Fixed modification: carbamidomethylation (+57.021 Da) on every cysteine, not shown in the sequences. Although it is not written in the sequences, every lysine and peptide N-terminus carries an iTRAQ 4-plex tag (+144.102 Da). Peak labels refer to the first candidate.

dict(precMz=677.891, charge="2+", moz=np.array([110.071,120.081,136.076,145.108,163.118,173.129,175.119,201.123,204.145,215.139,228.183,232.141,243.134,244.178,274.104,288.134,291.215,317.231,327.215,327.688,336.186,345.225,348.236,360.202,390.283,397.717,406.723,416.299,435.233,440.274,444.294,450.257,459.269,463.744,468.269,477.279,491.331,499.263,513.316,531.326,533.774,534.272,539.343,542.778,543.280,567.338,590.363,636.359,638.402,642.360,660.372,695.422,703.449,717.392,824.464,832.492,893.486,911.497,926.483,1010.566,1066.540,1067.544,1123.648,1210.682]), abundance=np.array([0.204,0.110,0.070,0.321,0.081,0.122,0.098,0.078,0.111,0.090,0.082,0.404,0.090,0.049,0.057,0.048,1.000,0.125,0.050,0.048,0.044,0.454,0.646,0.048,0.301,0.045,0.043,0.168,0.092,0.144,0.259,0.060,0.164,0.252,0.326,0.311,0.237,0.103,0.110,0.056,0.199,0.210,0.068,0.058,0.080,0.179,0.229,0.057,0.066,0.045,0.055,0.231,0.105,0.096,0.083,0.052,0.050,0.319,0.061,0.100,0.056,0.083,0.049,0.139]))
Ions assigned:
y1 +K: 291.22
y2 +V: 390.28
y3 +T: 491.33
y4 +F: 638.40
y5 +G: 695.42
y6 +E: 824.46
y7 +S: 911.50
y8 +V: 1010.57
y9 +L: 1123.65
b1 +S: 232.14
b2 +L: 345.23
b3 +V: 444.29
b4 +S: 531.33
b5 +E: 660.37
b6 +G: 717.39
y7-H2O: 893.49
b2-H2O: 327.22
b4-H2O: 513.32
b5-H2O: 642.36
a1: 204.15
a2: 317.23
a3: 416.30
int. TV-CO: 173.13
int. TV: 201.12
int. SEG: 274.10
immonium F: 120.08
tag ion: 145.11
Suggested sequence: SLVSEGFTVK
Posterior probability: 99%
Not ruled out: none found
Modifications: only the fixed ones
Formula: C56[13C]6H103N13[15N]2O18
Share of listed intensity explained: 52%
Bond coverage: 9 of 9
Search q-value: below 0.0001
Organism: Mus musculus
Stretches of unproven order: none

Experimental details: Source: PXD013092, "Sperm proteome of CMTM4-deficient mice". The analysed material came from Mus musculus. Digestion protease: trypsin. Mass spectrometer used: Q Exactive.